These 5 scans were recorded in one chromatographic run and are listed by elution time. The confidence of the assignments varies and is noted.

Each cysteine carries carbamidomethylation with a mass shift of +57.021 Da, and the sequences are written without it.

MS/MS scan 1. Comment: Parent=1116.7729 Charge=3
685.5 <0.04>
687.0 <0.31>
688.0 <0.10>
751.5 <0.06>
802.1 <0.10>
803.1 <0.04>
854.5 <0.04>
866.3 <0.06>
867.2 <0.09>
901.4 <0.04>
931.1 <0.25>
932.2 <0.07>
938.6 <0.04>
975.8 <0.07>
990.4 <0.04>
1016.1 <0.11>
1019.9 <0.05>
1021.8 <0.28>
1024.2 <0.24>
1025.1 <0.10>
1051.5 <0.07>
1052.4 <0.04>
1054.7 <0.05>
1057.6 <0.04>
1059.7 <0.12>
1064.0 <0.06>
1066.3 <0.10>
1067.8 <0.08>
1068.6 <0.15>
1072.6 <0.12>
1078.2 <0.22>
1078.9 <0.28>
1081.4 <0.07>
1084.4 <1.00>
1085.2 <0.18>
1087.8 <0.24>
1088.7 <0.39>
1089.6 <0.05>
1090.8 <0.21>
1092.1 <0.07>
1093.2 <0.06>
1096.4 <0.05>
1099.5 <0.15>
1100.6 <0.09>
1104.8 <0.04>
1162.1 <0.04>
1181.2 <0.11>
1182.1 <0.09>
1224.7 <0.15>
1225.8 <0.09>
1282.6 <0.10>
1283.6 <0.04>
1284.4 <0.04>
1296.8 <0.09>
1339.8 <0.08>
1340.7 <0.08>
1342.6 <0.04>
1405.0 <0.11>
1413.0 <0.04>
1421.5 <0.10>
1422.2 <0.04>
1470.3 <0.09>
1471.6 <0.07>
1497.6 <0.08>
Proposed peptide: TSS(ph)WEDDSWGAWEETEPREPEEEGNTSK - 45% or TS(ph)SWEDDSWGAWEETEPREPEEEGNTSK - 35% or T(ph)SSWEDDSWGAWEETEPREPEEEGNTSK - 20%
Too few site-determining ions to place the modification firmly.
Protein match: Rab3 GTPase-activating protein non-catalytic subunit (Rab3gap2, Q8BMG7) | Protein positions: 40-67 | Species: Mus musculus | Neutral mass: 3347.297 Da
Peak labels (first sequence):
685.5 <0.04> <?>
687.0 <0.31> <y12^2>
688.0 <0.10> <?>
751.5 <0.06> <y13^2>
802.1 <0.10> <y14^2>
803.1 <0.04> <?>
854.5 <0.04> <?>
866.3 <0.06> <y15^2>
867.2 <0.09> <?>
901.4 <0.04> <b7>
931.1 <0.25> <y16^2>
932.2 <0.07> <?>
938.6 <0.04> <?>
975.8 <0.07> <?>
990.4 <0.04> <y9>
1016.1 <0.11> <?>
1019.9 <0.05> <?>
1021.8 <0.28> <?>
1024.2 <0.24> <y17^2>
1025.1 <0.10> <?>
1051.5 <0.07> <?>
1052.4 <0.04> <?>
1054.7 <0.05> <?>
1057.6 <0.04> <?>
1059.7 <0.12> <y18^2>
1064.0 <0.06> <?>
1066.3 <0.10> <b18-98^2>
1067.8 <0.08> <?>
1068.6 <0.15> <?>
1072.6 <0.12> <?>
1078.2 <0.22> <?>
1078.9 <0.28> <?>
1081.4 <0.07> <?>
1084.4 <1.00> <precursor-98^3>
1085.2 <0.18> <?>
1087.8 <0.24> <y19^2>
1088.7 <0.39> <?>
1089.6 <0.05> <?>
1090.8 <0.21> <?>
1092.1 <0.07> <?>
1093.2 <0.06> <?>
1096.4 <0.05> <?>
1099.5 <0.15> <?>
1100.6 <0.09> <?>
1104.8 <0.04> <?>
1162.1 <0.04> <?>
1181.2 <0.11> <y20^2>
1182.1 <0.09> <?>
1224.7 <0.15> <y21^2>
1225.8 <0.09> <?>
1282.6 <0.10> <?>
1283.6 <0.04> <?>
1284.4 <0.04> <?>
1296.8 <0.09> <?>
1339.8 <0.08> <y23^2>
1340.7 <0.08> <?>
1342.6 <0.04> <?>
1405.0 <0.11> <?>
1413.0 <0.04> <?>
1421.5 <0.10> <?>
1422.2 <0.04> <?>
1470.3 <0.09> <?>
1471.6 <0.07> <?>
1497.6 <0.08> <?>

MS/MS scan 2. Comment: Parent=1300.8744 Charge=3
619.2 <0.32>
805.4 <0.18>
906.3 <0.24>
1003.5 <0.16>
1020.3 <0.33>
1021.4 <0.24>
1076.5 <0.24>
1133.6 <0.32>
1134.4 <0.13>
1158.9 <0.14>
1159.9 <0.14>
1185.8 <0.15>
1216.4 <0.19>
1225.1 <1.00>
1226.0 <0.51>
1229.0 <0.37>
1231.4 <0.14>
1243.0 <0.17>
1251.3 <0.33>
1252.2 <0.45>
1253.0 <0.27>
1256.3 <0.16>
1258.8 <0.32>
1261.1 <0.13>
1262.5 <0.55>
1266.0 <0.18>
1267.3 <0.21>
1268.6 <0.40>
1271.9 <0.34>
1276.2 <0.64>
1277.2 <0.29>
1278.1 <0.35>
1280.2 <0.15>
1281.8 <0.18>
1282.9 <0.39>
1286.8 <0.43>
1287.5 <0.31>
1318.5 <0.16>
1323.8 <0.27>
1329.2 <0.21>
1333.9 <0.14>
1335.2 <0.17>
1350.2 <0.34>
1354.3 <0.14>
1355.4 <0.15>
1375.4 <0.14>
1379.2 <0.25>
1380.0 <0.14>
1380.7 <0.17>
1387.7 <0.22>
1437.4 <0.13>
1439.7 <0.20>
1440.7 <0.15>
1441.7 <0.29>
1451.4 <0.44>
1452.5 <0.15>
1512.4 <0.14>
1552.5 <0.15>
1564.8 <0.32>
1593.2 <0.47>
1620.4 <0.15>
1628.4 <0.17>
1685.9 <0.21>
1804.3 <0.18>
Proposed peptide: S(ph)M(ox)SEDAGPQESNPSADDFTSESTSDVLNTSLETVTR - 45% or SM(ox)S(ph)EDAGPQESNPSADDFTSESTSDVLNTSLETVTR - 40%
Too few site-determining ions to place the modification firmly.
Protein match: Late secretory pathway protein AVL9 homolog (Avl9, Q80U56) | Protein positions: 244-279 | Species: Mus musculus | Neutral mass: 3899.601 Da
Peak labels (first sequence):
619.2 <0.32> <b6-98>
805.4 <0.18> <y7>
906.3 <0.24> <y8>
1003.5 <0.16> <y9-17>
1020.3 <0.33> <y9>
1021.4 <0.24> <y9 13C>
1076.5 <0.24> <?>
1133.6 <0.32> <y10>
1134.4 <0.13> <?>
1158.9 <0.14> <y21^2>
1159.9 <0.14> <?>
1185.8 <0.15> <?>
1216.4 <0.19> <?>
1225.1 <1.00> <b23-18^2>
1226.0 <0.51> <?>
1229.0 <0.37> <b24-98^2 or y23-18^2>
1231.4 <0.14> <b12-98>
1243.0 <0.17> <?>
1251.3 <0.33> <?>
1252.2 <0.45> <?>
1253.0 <0.27> <?>
1256.3 <0.16> <?>
1258.8 <0.32> <?>
1261.1 <0.13> <?>
1262.5 <0.55> <?>
1266.0 <0.18> <?>
1267.3 <0.21> <?>
1268.6 <0.40> <precursor-98^3>
1271.9 <0.34> <?>
1276.2 <0.64> <?>
1277.2 <0.29> <?>
1278.1 <0.35> <?>
1280.2 <0.15> <?>
1281.8 <0.18> <?>
1282.9 <0.39> <?>
1286.8 <0.43> <y24^2>
1287.5 <0.31> <?>
1318.5 <0.16> <?>
1323.8 <0.27> <?>
1329.2 <0.21> <b12>
1333.9 <0.14> <?>
1335.2 <0.17> <?>
1350.2 <0.34> <?>
1354.3 <0.14> <?>
1355.4 <0.15> <?>
1375.4 <0.14> <?>
1379.2 <0.25> <?>
1380.0 <0.14> <?>
1380.7 <0.17> <?>
1387.7 <0.22> <?>
1437.4 <0.13> <?>
1439.7 <0.20> <?>
1440.7 <0.15> <?>
1441.7 <0.29> <?>
1451.4 <0.44> <y27^2>
1452.5 <0.15> <?>
1512.4 <0.14> <?>
1552.5 <0.15> <?>
1564.8 <0.32> <?>
1593.2 <0.47> <y30^2>
1620.4 <0.15> <?>
1628.4 <0.17> <y31^2>
1685.9 <0.21> <y32^2>
1804.3 <0.18> <b34-18^2>

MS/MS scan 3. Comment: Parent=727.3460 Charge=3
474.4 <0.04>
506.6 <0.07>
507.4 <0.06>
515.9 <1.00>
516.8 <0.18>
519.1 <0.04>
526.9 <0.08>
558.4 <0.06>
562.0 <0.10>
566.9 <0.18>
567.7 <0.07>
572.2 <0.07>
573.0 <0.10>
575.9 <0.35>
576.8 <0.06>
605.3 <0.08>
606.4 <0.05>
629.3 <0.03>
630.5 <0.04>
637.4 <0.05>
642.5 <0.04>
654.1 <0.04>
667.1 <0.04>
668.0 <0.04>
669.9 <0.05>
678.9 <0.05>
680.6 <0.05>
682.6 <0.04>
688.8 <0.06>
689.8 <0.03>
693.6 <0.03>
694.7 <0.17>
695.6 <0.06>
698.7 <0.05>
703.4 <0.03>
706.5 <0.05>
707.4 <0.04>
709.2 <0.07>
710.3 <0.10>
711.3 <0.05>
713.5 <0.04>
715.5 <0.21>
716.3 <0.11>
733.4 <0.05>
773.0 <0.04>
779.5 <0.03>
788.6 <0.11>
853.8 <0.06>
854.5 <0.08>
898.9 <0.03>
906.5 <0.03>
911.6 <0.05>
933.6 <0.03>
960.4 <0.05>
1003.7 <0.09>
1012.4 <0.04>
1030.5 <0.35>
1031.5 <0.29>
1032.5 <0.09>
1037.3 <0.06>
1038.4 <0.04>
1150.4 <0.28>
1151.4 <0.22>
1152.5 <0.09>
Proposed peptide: SNS(ph)PAHYSLLPSLQMDALR - 55% or S(ph)NSPAHYSLLPSLQMDALR - 25% or SNSPAHY(ph)SLLPSLQMDALR - 15%
Too few site-determining ions to place the modification firmly.
Protein match: Connector enhancer of kinase suppressor of ras 2 (Cnksr2, Q80YA9) | Protein positions: 503-521 | Species: Mus musculus | Neutral mass: 2179.016 Da
Peak labels (first sequence):
474.4 <0.04> <?>
506.6 <0.07> <?>
507.4 <0.06> <?>
515.9 <1.00> <y9^2>
516.8 <0.18> <?>
519.1 <0.04> <?>
526.9 <0.08> <b10-98^2>
558.4 <0.06> <?>
562.0 <0.10> <?>
566.9 <0.18> <?>
567.7 <0.07> <?>
572.2 <0.07> <?>
573.0 <0.10> <?>
575.9 <0.35> <b10^2>
576.8 <0.06> <?>
605.3 <0.08> <y5>
606.4 <0.05> <?>
629.3 <0.03> <?>
630.5 <0.04> <?>
637.4 <0.05> <?>
642.5 <0.04> <?>
654.1 <0.04> <?>
667.1 <0.04> <?>
668.0 <0.04> <?>
669.9 <0.05> <?>
678.9 <0.05> <?>
680.6 <0.05> <?>
682.6 <0.04> <?>
688.8 <0.06> <?>
689.8 <0.03> <?>
693.6 <0.03> <?>
694.7 <0.17> <precursor-98^3>
695.6 <0.06> <?>
698.7 <0.05> <?>
703.4 <0.03> <?>
706.5 <0.05> <?>
707.4 <0.04> <?>
709.2 <0.07> <?>
710.3 <0.10> <?>
711.3 <0.05> <?>
713.5 <0.04> <?>
715.5 <0.21> <b13-18^2 or y6-18>
716.3 <0.11> <?>
733.4 <0.05> <y6>
773.0 <0.04> <?>
779.5 <0.03> <?>
788.6 <0.11> <b14^2>
853.8 <0.06> <?>
854.5 <0.08> <?>
898.9 <0.03> <?>
906.5 <0.03> <?>
911.6 <0.05> <?>
933.6 <0.03> <?>
960.4 <0.05> <?>
1003.7 <0.09> <b18^2>
1012.4 <0.04> <?>
1030.5 <0.35> <y9>
1031.5 <0.29> <y9 13C>
1032.5 <0.09> <?>
1037.3 <0.06> <b9>
1038.4 <0.04> <b9 13C>
1150.4 <0.28> <b10>
1151.4 <0.22> <b10 13C>
1152.5 <0.09> <?>

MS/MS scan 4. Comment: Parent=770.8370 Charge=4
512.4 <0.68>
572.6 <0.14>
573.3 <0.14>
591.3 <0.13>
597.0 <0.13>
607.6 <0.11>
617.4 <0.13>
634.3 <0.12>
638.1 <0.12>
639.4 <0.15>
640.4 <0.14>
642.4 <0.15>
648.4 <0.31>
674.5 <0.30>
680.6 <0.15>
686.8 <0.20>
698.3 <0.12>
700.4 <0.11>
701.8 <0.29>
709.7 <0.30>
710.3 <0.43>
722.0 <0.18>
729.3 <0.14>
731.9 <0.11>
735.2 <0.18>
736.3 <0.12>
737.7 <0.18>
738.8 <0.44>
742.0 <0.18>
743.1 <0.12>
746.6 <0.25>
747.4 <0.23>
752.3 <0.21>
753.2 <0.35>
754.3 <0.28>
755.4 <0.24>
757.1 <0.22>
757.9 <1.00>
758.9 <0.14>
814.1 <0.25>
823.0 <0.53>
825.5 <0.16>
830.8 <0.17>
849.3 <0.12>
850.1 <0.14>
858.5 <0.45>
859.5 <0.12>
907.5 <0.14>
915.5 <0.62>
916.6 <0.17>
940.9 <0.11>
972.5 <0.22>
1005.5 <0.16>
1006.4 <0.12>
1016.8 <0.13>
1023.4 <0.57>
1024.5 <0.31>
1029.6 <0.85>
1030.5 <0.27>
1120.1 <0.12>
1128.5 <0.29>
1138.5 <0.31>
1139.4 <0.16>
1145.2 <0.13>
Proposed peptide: ENAEKDEDDVEQELANLDPTWVES(ph)PK - 90%
Matched intensity: 38% | Protein match: SRSF protein kinase 2 (Srpk2, O54781) | Protein positions: 355-380 | Species: Mus musculus | Neutral mass: 3079.319 Da
Peak labels:
512.4 <0.68> <y8^2>
572.6 <0.14> <?>
573.3 <0.14> <?>
591.3 <0.13> <?>
597.0 <0.13> <?>
607.6 <0.11> <?>
617.4 <0.13> <?>
634.3 <0.12> <?>
638.1 <0.12> <?>
639.4 <0.15> <y5>
640.4 <0.14> <?>
642.4 <0.15> <?>
648.4 <0.31> <?>
674.5 <0.30> <?>
680.6 <0.15> <?>
686.8 <0.20> <?>
698.3 <0.12> <?>
700.4 <0.11> <?>
701.8 <0.29> <b12^2>
709.7 <0.30> <?>
710.3 <0.43> <?>
722.0 <0.18> <?>
729.3 <0.14> <?>
731.9 <0.11> <?>
735.2 <0.18> <?>
736.3 <0.12> <?>
737.7 <0.18> <?>
738.8 <0.44> <?>
742.0 <0.18> <?>
743.1 <0.12> <?>
746.6 <0.25> <precursor-98^4>
747.4 <0.23> <?>
752.3 <0.21> <?>
753.2 <0.35> <?>
754.3 <0.28> <?>
755.4 <0.24> <?>
757.1 <0.22> <?>
757.9 <1.00> <?>
758.9 <0.14> <?>
814.1 <0.25> <?>
823.0 <0.53> <b14^2>
825.5 <0.16> <y6>
830.8 <0.17> <?>
849.3 <0.12> <?>
850.1 <0.14> <?>
858.5 <0.45> <b15^2>
859.5 <0.12> <?>
907.5 <0.14> <?>
915.5 <0.62> <b16^2>
916.6 <0.17> <?>
940.9 <0.11> <?>
972.5 <0.22> <?>
1005.5 <0.16> <y8-18>
1006.4 <0.12> <y8-18 13C>
1016.8 <0.13> <?>
1023.4 <0.57> <y8>
1024.5 <0.31> <y8 13C>
1029.6 <0.85> <b18^2>
1030.5 <0.27> <?>
1120.1 <0.12> <?>
1128.5 <0.29> <b20^2 or b10-17>
1138.5 <0.31> <y9>
1139.4 <0.16> <y9 13C>
1145.2 <0.13> <?>

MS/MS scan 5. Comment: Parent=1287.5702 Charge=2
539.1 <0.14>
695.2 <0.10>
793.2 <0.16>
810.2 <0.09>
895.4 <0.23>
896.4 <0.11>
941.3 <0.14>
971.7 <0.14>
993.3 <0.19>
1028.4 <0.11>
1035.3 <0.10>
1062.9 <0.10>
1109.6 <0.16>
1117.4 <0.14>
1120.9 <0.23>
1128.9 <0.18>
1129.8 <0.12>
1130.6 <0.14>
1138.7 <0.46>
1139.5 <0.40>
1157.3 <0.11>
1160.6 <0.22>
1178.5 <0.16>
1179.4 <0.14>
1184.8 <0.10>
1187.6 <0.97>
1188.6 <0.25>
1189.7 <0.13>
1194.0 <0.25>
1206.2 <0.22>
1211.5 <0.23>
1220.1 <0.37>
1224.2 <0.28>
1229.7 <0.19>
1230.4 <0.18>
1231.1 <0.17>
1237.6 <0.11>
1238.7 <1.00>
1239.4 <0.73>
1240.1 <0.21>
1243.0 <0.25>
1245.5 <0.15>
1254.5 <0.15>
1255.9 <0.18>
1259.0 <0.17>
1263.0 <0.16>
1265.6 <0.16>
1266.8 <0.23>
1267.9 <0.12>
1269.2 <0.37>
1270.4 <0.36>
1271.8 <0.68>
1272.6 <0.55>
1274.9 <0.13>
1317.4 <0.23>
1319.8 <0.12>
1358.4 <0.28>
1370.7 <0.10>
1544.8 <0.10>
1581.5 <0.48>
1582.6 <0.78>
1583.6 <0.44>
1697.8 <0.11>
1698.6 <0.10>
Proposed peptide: S(ph)LPSNGELDPDVLESMASLGCFR - 50% or SLPS(ph)NGELDPDVLESMASLGCFR - 40%
Too few site-determining ions to place the modification firmly.
Protein match: Serine/threonine-protein kinase BRSK1 (Brsk1, Q5RJI5) | Protein positions: 308-330 | Species: Mus musculus | Neutral mass: 2573.126 Da
Peak labels (first sequence):
539.1 <0.14> <y4>
695.2 <0.10> <?>
793.2 <0.16> <?>
810.2 <0.09> <y7>
895.4 <0.23> <b9-98>
896.4 <0.11> <b9-98 13C>
941.3 <0.14> <y8>
971.7 <0.14> <?>
993.3 <0.19> <b9>
1028.4 <0.11> <y9>
1035.3 <0.10> <?>
1062.9 <0.10> <?>
1109.6 <0.16> <?>
1117.4 <0.14> <?>
1120.9 <0.23> <?>
1128.9 <0.18> <?>
1129.8 <0.12> <?>
1130.6 <0.14> <?>
1138.7 <0.46> <?>
1139.5 <0.40> <?>
1157.3 <0.11> <y10>
1160.6 <0.22> <?>
1178.5 <0.16> <?>
1179.4 <0.14> <?>
1184.8 <0.10> <?>
1187.6 <0.97> <b11-18>
1188.6 <0.25> <b11-18 13C>
1189.7 <0.13> <?>
1194.0 <0.25> <?>
1206.2 <0.22> <?>
1211.5 <0.23> <?>
1220.1 <0.37> <?>
1224.2 <0.28> <?>
1229.7 <0.19> <?>
1230.4 <0.18> <?>
1231.1 <0.17> <?>
1237.6 <0.11> <?>
1238.7 <1.00> <precursor-98^2>
1239.4 <0.73> <?>
1240.1 <0.21> <?>
1243.0 <0.25> <?>
1245.5 <0.15> <?>
1254.5 <0.15> <?>
1255.9 <0.18> <?>
1259.0 <0.17> <?>
1263.0 <0.16> <?>
1265.6 <0.16> <?>
1266.8 <0.23> <?>
1267.9 <0.12> <?>
1269.2 <0.37> <?>
1270.4 <0.36> <?>
1271.8 <0.68> <?>
1272.6 <0.55> <?>
1274.9 <0.13> <?>
1317.4 <0.23> <?>
1319.8 <0.12> <b13-98>
1358.4 <0.28> <?>
1370.7 <0.10> <?>
1544.8 <0.10> <?>
1581.5 <0.48> <y14>
1582.6 <0.78> <?>
1583.6 <0.44> <?>
1697.8 <0.11> <?>
1698.6 <0.10> <?>

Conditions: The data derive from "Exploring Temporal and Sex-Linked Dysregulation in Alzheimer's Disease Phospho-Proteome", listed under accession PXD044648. The sample was prepared from Mus musculus. Hippocampus lysed in 2% SDS with protease/phosphatase inhibitors, FASP digestion with LysC/trypsin, C18 desalting, TiO2 phosphopeptide enrichment; 300 ng injected, randomized; NanoAcquity UPLC with Orbitrap Elite LC-MS/MS. Protein digestion was performed with trypsin. MS/MS on LTQ Orbitrap Elite, fragmentation by CID. MS2 resolution: low (0.5 m/z tolerance).